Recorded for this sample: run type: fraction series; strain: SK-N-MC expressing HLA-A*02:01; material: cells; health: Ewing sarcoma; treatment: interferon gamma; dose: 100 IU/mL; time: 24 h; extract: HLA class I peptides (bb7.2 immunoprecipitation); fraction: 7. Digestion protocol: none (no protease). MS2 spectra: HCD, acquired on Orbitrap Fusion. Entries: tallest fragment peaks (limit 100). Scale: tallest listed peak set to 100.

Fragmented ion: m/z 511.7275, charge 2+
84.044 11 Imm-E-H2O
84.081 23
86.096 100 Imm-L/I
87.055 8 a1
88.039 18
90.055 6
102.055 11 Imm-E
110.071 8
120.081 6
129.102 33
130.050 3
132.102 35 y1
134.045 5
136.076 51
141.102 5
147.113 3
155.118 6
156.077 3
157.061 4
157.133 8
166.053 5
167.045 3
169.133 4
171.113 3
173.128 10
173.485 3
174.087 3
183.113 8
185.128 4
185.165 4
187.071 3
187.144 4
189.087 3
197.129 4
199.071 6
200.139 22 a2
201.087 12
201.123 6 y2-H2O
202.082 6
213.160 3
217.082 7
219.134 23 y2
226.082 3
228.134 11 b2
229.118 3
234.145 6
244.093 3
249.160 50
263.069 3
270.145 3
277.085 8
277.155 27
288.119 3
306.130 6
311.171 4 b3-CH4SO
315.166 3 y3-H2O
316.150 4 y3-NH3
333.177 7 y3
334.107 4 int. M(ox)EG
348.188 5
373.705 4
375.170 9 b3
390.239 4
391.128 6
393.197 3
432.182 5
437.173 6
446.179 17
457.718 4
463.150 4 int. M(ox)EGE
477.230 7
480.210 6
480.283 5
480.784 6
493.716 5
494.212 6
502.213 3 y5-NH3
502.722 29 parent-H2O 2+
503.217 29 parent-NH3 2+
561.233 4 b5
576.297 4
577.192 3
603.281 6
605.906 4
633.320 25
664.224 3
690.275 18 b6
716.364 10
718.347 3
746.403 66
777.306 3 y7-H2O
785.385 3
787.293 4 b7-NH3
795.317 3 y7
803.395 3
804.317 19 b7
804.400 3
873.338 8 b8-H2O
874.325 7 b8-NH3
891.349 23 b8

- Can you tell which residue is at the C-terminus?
  Leucine or isoleucine, written L/I.

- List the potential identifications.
  NLM(ox)EGENSL (prob. 0.99)

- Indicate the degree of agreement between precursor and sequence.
  We calculate m/z 511.7266, so the error is +1.8 ppm.

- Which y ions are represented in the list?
  y1, y2, y3 and y7.